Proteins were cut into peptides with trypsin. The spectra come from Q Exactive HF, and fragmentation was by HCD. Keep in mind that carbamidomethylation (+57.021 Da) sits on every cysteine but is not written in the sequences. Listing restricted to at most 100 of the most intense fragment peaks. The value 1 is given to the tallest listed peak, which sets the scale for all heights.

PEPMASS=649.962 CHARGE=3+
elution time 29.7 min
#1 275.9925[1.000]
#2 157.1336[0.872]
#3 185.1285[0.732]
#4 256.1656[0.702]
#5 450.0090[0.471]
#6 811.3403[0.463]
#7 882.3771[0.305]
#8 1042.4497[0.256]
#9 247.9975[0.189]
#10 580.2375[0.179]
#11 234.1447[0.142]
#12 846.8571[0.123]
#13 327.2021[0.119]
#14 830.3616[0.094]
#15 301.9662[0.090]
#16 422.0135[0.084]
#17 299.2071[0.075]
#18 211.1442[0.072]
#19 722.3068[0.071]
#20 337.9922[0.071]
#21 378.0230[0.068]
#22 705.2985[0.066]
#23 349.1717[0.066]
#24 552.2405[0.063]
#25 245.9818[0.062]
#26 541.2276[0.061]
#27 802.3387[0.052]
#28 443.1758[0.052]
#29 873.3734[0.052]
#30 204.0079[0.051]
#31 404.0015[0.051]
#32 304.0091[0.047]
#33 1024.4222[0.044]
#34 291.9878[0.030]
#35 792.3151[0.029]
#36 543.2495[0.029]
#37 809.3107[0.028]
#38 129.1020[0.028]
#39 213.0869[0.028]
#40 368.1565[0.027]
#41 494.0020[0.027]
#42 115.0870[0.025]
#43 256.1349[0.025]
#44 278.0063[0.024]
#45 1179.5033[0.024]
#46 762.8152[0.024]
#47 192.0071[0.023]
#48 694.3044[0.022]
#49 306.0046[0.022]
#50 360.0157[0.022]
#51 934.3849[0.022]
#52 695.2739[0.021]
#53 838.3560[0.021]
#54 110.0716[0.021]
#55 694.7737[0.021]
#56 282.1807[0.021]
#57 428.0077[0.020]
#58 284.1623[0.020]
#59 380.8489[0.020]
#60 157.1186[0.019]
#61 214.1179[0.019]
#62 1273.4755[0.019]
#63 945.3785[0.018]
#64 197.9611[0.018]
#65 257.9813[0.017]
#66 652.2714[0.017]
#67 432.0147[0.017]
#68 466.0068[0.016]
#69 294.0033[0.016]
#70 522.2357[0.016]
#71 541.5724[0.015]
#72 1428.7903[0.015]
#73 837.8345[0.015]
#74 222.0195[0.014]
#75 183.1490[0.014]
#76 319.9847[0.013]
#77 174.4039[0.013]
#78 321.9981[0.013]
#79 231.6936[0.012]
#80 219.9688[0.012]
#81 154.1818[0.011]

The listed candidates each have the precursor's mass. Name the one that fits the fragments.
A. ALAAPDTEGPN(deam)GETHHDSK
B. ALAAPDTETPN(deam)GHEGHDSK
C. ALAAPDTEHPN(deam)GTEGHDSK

ALAAPDTEHPN(deam)GTEGHDSK, candidate C. Matched b and y ions stand at 11 for A, 12 for B and 14 for C.

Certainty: 98%
Ion assignments: y(2) (234.1447), y(3) (349.1717), y(5) (543.2495), y(8) (830.3616), y(10) (1042.4497), y(11) (1179.5033), y(13)++ (705.2985), y(14)++ (762.8152), y(15)++ (811.3403), y(16)++ (846.8571), y(17)++ (882.3771), b(2) (185.1285), b(3) (256.1656), b(4) (327.2021), y(1)-H2O (129.1020), y(15)-H2O++ (802.3387), y(17)-H2O++ (873.3734), b(14)-H2O++ (694.3044), a(2) (157.1336), a(4) (299.2071), internal-PD (213.0869), internal-TEH (368.1565), internal-PDTE (443.1758), internal-PDTEH (580.2375), imm(H) (110.0716)